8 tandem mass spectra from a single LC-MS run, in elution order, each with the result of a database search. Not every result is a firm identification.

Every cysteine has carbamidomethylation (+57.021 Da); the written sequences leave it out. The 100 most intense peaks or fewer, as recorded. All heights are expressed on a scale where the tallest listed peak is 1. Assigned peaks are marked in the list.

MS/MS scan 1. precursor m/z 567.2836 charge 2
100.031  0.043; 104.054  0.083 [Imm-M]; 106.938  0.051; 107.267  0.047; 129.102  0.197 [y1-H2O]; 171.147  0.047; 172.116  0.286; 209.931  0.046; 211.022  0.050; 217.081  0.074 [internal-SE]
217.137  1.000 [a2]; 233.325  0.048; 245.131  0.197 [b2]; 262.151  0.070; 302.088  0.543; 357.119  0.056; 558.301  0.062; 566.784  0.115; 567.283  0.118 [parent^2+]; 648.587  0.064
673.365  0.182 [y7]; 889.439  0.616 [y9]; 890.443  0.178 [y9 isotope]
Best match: MISEGQQAAAK
Probability: 60%
Lower-ranked matches: none of these (prob. 40%)

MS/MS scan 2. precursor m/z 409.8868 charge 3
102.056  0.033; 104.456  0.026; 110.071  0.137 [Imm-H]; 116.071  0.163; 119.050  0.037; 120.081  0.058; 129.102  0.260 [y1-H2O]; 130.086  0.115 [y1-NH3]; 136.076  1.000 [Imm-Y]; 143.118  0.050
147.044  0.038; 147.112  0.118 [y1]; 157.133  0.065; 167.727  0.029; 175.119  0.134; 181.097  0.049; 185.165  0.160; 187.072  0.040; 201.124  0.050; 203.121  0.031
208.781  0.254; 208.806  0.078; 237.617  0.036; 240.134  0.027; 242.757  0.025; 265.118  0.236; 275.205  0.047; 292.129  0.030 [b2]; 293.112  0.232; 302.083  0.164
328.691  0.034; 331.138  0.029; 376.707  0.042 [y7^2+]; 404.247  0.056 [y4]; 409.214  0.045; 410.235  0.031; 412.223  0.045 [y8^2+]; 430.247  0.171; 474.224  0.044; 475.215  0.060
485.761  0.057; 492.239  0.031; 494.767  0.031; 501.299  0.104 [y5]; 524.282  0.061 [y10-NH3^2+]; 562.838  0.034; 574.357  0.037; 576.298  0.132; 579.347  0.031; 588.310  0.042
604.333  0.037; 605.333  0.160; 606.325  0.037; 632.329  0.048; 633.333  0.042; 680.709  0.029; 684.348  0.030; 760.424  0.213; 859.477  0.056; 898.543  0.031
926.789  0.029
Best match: YQIAHNPASVK
Probability: 85%
Lower-ranked matches: none of these (prob. 15%)
Theoretical neutral mass: 1226.6408 Da; Mass error: -1.8 ppm

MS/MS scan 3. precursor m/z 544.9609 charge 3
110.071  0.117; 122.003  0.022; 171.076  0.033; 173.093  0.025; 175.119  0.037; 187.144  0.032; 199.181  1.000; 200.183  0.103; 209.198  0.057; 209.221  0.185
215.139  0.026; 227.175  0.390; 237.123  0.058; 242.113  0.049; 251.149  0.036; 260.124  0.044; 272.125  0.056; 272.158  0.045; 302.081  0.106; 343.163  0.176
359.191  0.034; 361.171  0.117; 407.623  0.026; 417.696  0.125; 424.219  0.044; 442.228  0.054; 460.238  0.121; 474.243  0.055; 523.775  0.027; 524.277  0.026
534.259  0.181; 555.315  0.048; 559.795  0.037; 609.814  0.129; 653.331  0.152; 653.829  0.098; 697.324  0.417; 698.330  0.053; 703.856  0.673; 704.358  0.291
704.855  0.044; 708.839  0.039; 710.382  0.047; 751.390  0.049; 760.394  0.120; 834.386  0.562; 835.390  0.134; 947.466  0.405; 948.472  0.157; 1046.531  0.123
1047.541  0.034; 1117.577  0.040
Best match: no confident match

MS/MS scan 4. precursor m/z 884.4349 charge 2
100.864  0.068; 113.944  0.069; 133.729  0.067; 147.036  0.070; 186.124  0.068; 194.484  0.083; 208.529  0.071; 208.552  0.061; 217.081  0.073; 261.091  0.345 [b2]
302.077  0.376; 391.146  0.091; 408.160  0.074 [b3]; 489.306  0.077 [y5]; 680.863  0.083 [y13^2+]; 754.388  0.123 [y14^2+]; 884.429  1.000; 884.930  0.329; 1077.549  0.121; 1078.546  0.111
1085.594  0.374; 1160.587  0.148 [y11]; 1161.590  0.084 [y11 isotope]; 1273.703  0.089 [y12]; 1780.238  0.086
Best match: MEFSLDANENKGATIK
Probability: 85%
Lower-ranked matches: none of these (prob. 15%)
Theoretical neutral mass: 1766.8509 Da; Mass error: +2.5 ppm

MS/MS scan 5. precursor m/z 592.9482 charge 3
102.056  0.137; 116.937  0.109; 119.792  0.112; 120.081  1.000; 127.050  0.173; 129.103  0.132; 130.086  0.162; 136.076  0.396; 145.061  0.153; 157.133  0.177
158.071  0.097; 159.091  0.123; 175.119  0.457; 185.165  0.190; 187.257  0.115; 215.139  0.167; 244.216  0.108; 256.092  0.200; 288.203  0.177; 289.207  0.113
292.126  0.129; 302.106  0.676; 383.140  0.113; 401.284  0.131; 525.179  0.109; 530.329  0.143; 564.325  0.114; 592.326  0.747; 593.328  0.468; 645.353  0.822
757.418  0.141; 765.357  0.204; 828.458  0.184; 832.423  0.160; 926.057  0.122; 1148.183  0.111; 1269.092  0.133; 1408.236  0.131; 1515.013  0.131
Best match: unidentified

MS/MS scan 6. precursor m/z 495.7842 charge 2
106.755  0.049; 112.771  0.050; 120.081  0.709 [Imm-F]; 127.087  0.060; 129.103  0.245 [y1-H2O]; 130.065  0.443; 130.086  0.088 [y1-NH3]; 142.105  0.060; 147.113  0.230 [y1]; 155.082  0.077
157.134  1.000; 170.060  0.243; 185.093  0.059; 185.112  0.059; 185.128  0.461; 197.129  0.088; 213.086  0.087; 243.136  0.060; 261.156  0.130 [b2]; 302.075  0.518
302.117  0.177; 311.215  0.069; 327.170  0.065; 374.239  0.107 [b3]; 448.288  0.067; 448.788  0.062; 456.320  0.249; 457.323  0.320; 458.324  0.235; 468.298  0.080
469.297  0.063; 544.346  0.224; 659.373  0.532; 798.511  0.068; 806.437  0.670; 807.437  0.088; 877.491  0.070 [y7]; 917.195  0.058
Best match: LFIQDINK
Probability: 50%
Lower-ranked matches: none of these (prob. 50%)

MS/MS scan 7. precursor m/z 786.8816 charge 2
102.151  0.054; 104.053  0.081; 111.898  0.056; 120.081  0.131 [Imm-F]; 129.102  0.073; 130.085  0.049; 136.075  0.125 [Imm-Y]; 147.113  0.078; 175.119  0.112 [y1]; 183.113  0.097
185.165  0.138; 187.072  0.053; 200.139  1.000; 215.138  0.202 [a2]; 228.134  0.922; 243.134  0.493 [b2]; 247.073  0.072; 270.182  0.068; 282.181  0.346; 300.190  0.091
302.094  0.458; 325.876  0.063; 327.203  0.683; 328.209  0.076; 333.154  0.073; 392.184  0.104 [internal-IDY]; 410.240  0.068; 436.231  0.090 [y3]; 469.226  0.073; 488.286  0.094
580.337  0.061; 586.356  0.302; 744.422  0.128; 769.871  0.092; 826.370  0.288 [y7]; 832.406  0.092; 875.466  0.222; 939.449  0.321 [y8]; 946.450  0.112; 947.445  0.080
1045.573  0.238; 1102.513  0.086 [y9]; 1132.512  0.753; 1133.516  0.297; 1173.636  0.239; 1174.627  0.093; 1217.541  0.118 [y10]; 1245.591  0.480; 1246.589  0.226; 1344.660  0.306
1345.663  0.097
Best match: IEIDYLSTSDFNR
Probability: 98%
Theoretical neutral mass: 1571.7468 Da; Mass error: +1.2 ppm
Likely also present: VSIVGAGIMGTPGITAK/2 at m/z 786.44, with 147.113 = y1; 300.190 = b3; 586.356 = y6; 744.422 = y8; 875.466 = y9; 1045.573 = y11; 1173.636 = y13

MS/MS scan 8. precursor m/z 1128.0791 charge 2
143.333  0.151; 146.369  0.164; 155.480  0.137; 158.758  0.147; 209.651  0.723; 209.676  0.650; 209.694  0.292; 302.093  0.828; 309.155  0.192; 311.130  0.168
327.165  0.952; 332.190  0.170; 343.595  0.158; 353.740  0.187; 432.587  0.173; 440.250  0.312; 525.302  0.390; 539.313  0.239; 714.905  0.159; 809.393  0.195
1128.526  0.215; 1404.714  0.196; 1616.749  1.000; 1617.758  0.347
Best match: unassigned

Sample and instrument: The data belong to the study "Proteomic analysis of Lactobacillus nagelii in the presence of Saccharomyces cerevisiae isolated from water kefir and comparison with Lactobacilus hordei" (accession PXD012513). The sample: organism: Liquorilactobacillus hordei; strain: TMW 1.1822; material: whole culture cells; treatment: none (single culture); time: 10 hour; medium: water kefir medium. Peptides were produced with trypsin as the protease. The fragmentation method was HCD, and the measurements were made on Q Exactive HF.